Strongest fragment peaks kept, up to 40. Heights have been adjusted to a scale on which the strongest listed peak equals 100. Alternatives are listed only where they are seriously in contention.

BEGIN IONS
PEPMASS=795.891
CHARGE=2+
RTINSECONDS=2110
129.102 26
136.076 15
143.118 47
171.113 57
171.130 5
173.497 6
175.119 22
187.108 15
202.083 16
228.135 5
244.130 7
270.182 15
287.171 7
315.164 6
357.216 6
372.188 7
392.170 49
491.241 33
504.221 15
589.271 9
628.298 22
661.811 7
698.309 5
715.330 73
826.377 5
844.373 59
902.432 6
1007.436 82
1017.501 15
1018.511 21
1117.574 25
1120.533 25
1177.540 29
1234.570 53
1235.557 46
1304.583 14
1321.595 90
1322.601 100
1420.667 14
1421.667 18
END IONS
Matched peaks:
136.076,immonium Y
143.118,a2
171.113,b2
175.119,y1
187.108,internal VS
202.083,internal SGG
228.135,internal GGL
244.130,internal VSG
270.182,b3
315.164,internal SGGL
357.216,b4
392.170,y3
491.241,y4
504.221,y8 2+
589.271,y10 2+
628.298,y5
698.309,y6-NH3
715.330,y6
844.373,y7
1007.436,y8
1120.533,y9
1177.540,y10
1234.570,y11
1304.583,y12-NH3
1321.595,y12
1322.601,y12 M+1
1420.667,y13
1421.667,y13 M+1
Suggested sequence: GLVSGGLYESHVGC(+57.02)R (very high)
Modified residues: carbamidomethylation on C14; Explained intensity: 84%; Backbone bonds with an ion: 12 of 14; Source protein: Cathepsin B (CTSB, P07858); Taxon: Homo sapiens; Precursor neutral mass: 1589.767 Da; Residues the ladder does not order: G1-L2, G13-C14

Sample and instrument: The sample derives from Homo sapiens. The sample: strain: HCA2-hTert; material: primary fibroblasts; genotype: ATG5 knockout; treatment: heavy SILAC labeling (13C6 Arg, 13C6 Lys); time: 0 days of labeling; medium: SILAC MEM with 15% dialyzed FBS; setting: confluent quiescent culture. For digestion, trypsin was used. Fragmentation mode: HCD.